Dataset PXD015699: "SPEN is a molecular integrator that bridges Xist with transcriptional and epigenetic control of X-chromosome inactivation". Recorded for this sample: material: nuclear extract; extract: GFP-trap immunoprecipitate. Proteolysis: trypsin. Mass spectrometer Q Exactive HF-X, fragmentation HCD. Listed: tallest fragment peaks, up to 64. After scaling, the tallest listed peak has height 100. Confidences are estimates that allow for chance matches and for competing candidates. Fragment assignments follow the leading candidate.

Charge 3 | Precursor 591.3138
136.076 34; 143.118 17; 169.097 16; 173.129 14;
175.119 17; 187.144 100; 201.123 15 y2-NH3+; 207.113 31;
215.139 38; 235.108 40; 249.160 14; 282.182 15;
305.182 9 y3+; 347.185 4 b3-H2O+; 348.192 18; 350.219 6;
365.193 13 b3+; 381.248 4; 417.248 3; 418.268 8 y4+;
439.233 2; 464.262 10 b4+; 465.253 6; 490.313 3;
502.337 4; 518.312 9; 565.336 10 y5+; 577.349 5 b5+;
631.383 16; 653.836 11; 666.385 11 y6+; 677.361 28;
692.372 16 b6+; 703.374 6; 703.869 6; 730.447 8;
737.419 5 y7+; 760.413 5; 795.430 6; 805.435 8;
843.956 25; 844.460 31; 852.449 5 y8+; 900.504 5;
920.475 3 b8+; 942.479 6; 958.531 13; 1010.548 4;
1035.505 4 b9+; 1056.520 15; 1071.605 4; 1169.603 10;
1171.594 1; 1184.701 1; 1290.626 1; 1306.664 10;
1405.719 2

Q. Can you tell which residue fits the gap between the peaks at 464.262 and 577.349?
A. The difference is 113.087, which corresponds to leucine or isoleucine (L/I), residue mass 113.084.

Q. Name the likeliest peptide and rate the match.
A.
1) NLHVIDLDDATFLSAK (firm)
Further peaks fit a co-eluting peptide: TLAYLLPAIVHINHQPYLER, charge 4, m/z 591.08; its peaks: y1+ 175.119, b2+ 215.139, y3+ 417.248, y5+ 677.361, y7+ 942.479, y8+ 1056.520, y9+ 1169.603, y10+ 1306.664